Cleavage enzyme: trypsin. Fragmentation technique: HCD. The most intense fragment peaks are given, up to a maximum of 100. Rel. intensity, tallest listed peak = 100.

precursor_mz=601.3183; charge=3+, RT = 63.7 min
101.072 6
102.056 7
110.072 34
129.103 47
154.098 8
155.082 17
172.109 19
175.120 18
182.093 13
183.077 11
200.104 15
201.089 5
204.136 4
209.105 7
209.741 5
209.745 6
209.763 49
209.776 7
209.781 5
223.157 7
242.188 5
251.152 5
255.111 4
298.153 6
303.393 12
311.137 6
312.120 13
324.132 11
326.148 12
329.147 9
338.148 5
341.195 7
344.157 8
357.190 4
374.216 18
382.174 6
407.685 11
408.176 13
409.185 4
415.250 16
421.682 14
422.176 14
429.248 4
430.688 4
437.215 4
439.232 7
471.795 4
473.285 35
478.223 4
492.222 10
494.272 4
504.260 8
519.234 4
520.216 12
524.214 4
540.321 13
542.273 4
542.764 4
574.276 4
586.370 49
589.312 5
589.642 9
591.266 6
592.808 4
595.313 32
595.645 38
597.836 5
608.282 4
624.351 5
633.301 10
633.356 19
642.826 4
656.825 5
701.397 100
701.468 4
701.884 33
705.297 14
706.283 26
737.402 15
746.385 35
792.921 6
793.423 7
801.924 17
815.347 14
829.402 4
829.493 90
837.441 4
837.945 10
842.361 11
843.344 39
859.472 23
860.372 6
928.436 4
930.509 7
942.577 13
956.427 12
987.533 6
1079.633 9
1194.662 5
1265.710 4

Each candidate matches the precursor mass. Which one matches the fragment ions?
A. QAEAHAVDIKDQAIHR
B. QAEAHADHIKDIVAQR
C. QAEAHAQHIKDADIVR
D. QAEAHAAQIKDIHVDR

Choose B, QAEAHADHIKDIVAQR. Matched b and y ion counts: 13 for A, 24 for B, 12 for C and 12 for D.

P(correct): 99%
Peak labels: y1 +R (175.12), y3 +AQ (374.22), y4 +V (473.29), y5 +I (586.37), y6 +D (701.40), y7 +K (829.49), y7²⁺ (415.25), y8 +I (942.58), y8²⁺ (471.80), y9 +H (1079.63), y9²⁺ (540.32), y10 +D (1194.66), y10²⁺ (597.84), y11 +A (1265.71), y11²⁺ (633.36), y12²⁺ +H (701.88), y13²⁺ +A (737.40), y14²⁺ +E (801.92), y15²⁺ +A (837.44), b2 +QA (200.10), b3 +E (329.15), b6 +AHA (608.28), b8 +DH (860.37), b8²⁺ (430.69), y3-NH3 (357.19), y11-H2O²⁺ (624.35), y14-H2O²⁺ (792.92), b2-H2O (182.09), b2-NH3 (183.08), b3-H2O (311.14), b3-NH3 (312.12), b4-H2O (382.17), b5-H2O (519.23), b5-NH3 (520.22), b7-H2O (705.30), b7-NH3 (706.28), b8-H2O (842.36), b8-NH3 (843.34), b8-H2O²⁺ (421.68), b8-NH3²⁺ (422.18), b9-NH3 (956.43), b9-H2O²⁺ (478.22), b10-H2O²⁺ (542.27), b10-NH3²⁺ (542.76), b12-NH3²⁺ (656.83), a1 (101.07), a2 (172.11), prec-H2O³⁺ (595.31), prec-NH3³⁺ (595.65), int(AE) (201.09), int(AH) (209.11), int(HI-CO) (223.16), int(IK) (242.19), int(HI) (251.15), int(HAD) (324.13), int(EAH) (338.15), int(AEAH) (409.19), int(ADHI) (437.22), int(DHIK) (494.27), imm E (102.06), imm H (110.07), y14-H2O²⁺ 13C (793.42)
Likely also present: GGTGAIIEYHGK/2 at m/z 601.81, with y2 (204.14), y3 (341.20), b5 (344.16), y4 (504.26), y5 (633.30), y6 (746.39), y7 (859.47), y8 (930.51), y9 (987.53)